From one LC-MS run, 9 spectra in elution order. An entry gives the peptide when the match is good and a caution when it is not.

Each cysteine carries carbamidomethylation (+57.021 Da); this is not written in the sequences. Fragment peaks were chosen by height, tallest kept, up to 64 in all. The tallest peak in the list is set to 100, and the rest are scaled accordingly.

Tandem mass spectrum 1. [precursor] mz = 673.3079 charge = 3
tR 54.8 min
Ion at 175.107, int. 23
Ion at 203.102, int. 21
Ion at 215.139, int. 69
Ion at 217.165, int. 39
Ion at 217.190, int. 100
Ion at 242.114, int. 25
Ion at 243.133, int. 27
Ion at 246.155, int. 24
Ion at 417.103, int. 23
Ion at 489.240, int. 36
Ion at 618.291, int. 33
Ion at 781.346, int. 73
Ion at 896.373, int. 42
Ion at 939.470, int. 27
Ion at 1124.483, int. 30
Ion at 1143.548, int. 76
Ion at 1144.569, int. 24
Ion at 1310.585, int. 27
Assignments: 246.16 y2, 489.24 y4, 781.35 y6, 896.37 y7, 1124.48 y9, 1310.59 y11, 243.13 b2, 215.14 a2
Ranked matches:
1. LEQEAHSVLDDYENQ[Deamidated]AR [55%]
2. LEQEAHSVLDDYEN[Deamidated]QAR [40%]
Source protein: Universal stress protein (IGS65_009305, A0AAX1K329); Measured neutral mass: 2016.902 Da

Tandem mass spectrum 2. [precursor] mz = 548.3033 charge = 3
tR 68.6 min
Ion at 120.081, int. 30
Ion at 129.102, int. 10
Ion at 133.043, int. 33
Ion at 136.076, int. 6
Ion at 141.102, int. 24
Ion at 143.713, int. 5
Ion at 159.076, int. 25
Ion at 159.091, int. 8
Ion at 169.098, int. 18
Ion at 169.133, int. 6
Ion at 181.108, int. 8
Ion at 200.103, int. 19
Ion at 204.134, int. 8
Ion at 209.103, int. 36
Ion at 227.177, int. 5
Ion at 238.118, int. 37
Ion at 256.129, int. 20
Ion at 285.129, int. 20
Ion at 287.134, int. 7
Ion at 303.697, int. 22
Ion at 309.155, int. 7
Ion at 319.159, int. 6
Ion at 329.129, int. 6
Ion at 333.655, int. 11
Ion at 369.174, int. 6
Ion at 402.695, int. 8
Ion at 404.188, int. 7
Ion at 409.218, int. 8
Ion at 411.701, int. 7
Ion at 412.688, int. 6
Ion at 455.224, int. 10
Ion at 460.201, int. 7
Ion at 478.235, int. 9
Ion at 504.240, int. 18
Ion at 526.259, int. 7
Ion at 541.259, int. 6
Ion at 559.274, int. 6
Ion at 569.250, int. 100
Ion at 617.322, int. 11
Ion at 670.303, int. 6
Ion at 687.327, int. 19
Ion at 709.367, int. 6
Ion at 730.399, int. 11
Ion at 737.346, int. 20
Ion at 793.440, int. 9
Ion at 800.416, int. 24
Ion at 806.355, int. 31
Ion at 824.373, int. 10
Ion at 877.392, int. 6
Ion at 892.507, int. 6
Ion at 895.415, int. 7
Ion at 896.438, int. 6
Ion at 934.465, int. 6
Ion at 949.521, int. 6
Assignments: 204.13 y2, 319.16 y3, 504.24 y5, 617.32 y6, 730.40 y7, 460.20 b4, 559.27 b5, 687.33 b6, 800.42 b7, 129.10 y1-18, 541.26 b5-18, 670.30 b6-17
Ranked matches:
1. KDDTVQILLINAN[Deamidated]GK [95%]
Mass error: -3.5 ppm; Backbone bonds with an ion: 9 of 14; Source protein: Trans-2-decenoyl-[acyl-carrier-protein] isomerase (fabM, Q8DSN0); Measured neutral mass: 1641.888 Da; Order taken from the database: K1-T4, N11-A12, G14-K15

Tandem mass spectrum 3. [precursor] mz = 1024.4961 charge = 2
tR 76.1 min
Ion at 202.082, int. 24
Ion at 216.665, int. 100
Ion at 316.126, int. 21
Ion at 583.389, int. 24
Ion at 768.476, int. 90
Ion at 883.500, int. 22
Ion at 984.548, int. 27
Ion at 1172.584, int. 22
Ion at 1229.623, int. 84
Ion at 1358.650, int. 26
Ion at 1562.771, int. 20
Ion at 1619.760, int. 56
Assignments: 583.39 y5, 768.48 y7, 883.50 y8, 984.55 y9, 1229.62 y12, 1358.65 y13, 1562.77 y15, 1619.76 y16, 202.08 b2, 316.13 b3
Ranked matches:
1. SNNLGGFEGGMTN[Deamidated]GQPIVVR [99%]
Mass error: -0.8 ppm; Backbone bonds with an ion: 10 of 19; Source protein: Chorismate synthase (aroC, Q8DUW1); Measured neutral mass: 2046.978 Da; Order taken from the database: S1-N2, G6-F7, G9-M11, G14-Q15, P16-R20

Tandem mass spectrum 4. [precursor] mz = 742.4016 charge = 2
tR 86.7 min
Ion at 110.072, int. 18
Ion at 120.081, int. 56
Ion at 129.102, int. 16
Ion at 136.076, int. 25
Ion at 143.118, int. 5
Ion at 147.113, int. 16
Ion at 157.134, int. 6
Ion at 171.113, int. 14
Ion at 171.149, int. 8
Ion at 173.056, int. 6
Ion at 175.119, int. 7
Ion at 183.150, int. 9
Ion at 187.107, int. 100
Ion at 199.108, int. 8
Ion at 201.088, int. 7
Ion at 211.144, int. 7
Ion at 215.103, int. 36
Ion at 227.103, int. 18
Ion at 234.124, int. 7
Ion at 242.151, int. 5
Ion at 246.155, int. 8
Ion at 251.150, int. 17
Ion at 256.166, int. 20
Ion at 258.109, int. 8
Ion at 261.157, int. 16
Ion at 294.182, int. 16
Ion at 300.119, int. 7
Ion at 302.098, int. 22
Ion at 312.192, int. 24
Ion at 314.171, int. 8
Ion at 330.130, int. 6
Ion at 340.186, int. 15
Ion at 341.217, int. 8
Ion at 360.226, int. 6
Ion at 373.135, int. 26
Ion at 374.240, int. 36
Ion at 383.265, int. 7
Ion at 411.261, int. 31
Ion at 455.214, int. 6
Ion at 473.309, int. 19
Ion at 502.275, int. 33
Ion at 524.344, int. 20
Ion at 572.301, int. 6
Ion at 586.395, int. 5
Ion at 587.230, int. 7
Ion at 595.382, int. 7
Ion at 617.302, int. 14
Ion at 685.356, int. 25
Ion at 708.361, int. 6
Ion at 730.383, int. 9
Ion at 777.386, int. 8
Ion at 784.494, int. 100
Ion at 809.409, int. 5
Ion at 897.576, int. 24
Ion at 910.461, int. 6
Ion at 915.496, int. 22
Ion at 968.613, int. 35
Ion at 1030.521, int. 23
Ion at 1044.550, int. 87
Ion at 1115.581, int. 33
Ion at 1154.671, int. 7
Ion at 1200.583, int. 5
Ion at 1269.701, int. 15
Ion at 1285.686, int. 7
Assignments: 147.11 y1, 261.16 y2, 374.24 y3, 473.31 y4, 586.40 y5, 784.49 y7, 897.58 y8, 968.61 y9, 1154.67 y11, 1269.70 y12, 215.10 b2, 330.13 b3, 587.23 b6, 129.10 y1-18, 187.11 a2, 258.11 internal-GEA, 294.18 internal-LPT-18, 302.10 internal-DGE, 312.19 internal-LPT, 314.17 internal-EAL, 373.14 internal-DGEA, 411.26 internal-PTLV, 524.34 internal-PTLVL
Ranked matches:
1. DVDGEALPTLVLNK [99%]
Mass error: -2.9 ppm; Backbone bonds with an ion: 10 of 13; Source protein: Chaperonin GroEL (groEL, Q8CWW6); Measured neutral mass: 1482.789 Da; Specificity: one end was not made by the enzyme; Order taken from the database: D1-V2, G4-E5, P8-T9

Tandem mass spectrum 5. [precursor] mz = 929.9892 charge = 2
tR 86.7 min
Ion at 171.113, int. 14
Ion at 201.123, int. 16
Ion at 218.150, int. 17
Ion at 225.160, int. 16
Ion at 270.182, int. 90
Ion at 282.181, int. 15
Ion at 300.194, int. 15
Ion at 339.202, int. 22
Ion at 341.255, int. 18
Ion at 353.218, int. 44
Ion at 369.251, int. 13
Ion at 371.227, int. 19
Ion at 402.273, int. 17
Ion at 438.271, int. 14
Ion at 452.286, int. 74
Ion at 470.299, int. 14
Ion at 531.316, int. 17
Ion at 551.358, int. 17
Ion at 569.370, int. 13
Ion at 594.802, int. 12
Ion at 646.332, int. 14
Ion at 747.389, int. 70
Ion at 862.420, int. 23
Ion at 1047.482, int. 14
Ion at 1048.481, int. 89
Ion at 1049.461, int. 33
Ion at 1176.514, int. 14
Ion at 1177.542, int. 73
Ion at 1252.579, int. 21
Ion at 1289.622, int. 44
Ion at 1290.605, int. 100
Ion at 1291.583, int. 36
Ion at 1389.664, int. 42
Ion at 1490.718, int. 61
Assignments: 218.15 y2, 402.27 y4, 531.32 y5, 646.33 y6, 747.39 y7, 862.42 y8, 1048.48 y10, 1177.54 y11, 1290.61 y12, 1389.66 y13, 1490.72 y14, 171.11 b2, 270.18 b3, 369.25 b4, 470.30 b5, 569.37 b6, 201.12 y2-17, 452.29 b5-18, 551.36 b6-18, 341.26 a4, 282.18 internal-VVT-18, 300.19 internal-VVT
Ranked matches:
1. IGVVTVLEGEN[Deamidated]TDEALAK [99%]
Mass error: +3.6 ppm; Backbone bonds with an ion: 13 of 17; Source protein: Elongation factor Ts (tsf, A0A4Y5R3F1); Measured neutral mass: 1857.964 Da; Order taken from the database: I1-G2, G9-E10, A15-L16, A17-K18

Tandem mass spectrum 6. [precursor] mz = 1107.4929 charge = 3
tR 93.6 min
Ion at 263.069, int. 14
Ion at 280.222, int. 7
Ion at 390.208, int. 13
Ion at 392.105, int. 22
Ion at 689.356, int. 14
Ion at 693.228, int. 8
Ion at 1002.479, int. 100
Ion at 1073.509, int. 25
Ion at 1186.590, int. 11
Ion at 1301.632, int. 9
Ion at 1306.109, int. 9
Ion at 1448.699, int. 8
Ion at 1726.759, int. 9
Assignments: 390.21 y3, 689.36 y6, 1002.48 y9, 1073.51 y10, 1186.59 y11, 1301.63 y12, 1448.70 y13, 1306.11 y24(2+), 263.07 b2, 392.11 b3
Ranked matches:
1. M[Oxidation]DEFGNPTTEVN[Deamidated]DKGGYFDLAPTDLADNTR [40%]
2. M[Oxidation]DEFGNPTTEVNDKGGYFDLAPTDLADNTR isolated at M+1 [40%]
3. M[Oxidation]DEFGN[Deamidated]PTTEVNDKGGYFDLAPTDLADNTR [10%]
Source protein: Glutamine synthetase (glnA, A0AAX1K149); Measured neutral mass: 3319.457 Da

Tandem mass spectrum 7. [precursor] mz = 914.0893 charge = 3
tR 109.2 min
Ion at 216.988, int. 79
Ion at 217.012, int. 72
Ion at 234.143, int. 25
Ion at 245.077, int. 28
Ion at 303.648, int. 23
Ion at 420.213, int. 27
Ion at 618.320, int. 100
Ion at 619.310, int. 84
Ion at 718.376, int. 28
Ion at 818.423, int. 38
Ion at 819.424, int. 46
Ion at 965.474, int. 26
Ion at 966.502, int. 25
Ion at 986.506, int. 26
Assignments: 234.14 y2, 420.21 y4, 619.31 y6, 718.38 y7, 819.42 y8, 966.50 y9
Ranked matches:
1. VTNEIEWLTADEEDEFTVAQAN[Deamidated]SK [85%]
2. none of these [15%]
Mass error: +2.2 ppm; Backbone bonds with an ion: 6 of 23; Source protein: DNA-directed RNA polymerase subunit beta (rpoB, Q8DS46); Measured neutral mass: 2739.246 Da; Order taken from the database: V1-E15, A19-Q20, A21-N22, S23-K24

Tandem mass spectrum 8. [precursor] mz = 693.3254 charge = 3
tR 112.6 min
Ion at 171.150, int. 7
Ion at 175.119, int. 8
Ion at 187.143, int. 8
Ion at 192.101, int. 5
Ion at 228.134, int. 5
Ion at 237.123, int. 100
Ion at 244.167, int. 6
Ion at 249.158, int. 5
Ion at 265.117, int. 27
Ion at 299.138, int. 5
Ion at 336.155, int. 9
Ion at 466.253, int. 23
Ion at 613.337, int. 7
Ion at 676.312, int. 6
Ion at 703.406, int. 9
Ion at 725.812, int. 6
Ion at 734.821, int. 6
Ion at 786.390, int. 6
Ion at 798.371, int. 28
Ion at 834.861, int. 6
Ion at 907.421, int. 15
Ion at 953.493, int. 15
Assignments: 676.31 y11(2+), 798.37 y13(2+), 907.42 y15(2+), 265.12 b2, 336.16 b3, 237.12 a2, 228.13 internal-QV
Ranked matches:
1. TYAFPFGIESQVLYYNK with a calcium ion in place of two protons (+37.947 Da) (unlocalised) [40%]
2. none of these [60%]
Measured neutral mass: 2076.954 Da

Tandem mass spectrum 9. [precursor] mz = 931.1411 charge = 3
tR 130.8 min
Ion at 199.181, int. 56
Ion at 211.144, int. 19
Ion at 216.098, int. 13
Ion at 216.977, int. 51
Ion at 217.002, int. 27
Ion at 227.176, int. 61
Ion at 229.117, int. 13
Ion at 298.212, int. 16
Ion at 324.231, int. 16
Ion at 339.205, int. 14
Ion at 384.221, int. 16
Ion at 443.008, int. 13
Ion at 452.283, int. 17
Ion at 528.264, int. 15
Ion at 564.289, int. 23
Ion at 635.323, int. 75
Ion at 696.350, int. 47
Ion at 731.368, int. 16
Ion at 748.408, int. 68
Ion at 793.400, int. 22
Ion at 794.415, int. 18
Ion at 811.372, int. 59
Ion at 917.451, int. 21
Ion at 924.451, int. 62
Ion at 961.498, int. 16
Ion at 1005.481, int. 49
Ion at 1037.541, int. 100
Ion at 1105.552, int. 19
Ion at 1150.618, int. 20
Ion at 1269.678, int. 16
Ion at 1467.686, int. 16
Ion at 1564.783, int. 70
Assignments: 564.29 y5, 635.32 y6, 748.41 y7, 1467.69 y13, 339.21 b4, 452.28 b5
Ranked matches:
1. AGIPILPFAESNITNDM[Oxidation]EIIAGNAFR isolated at M+1 [55%]
2. AGIPILPFAESN[Deamidated]ITNDM[Oxidation]EIIAGNAFR [5%]
3. none of these [40%]
Measured neutral mass: 2790.401 Da (M+1 peak)

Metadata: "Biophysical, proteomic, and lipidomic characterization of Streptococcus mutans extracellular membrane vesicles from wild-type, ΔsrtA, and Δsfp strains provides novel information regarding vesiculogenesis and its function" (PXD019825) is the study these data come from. The biological material was derived from Streptococcus mutans serotype C. Experimental condition: material: cytoplasmic membrane; medium: Terleckyj defined medium; genotype: sfp deletion. The proteins were cleaved with trypsin. The data come from Q Exactive HF.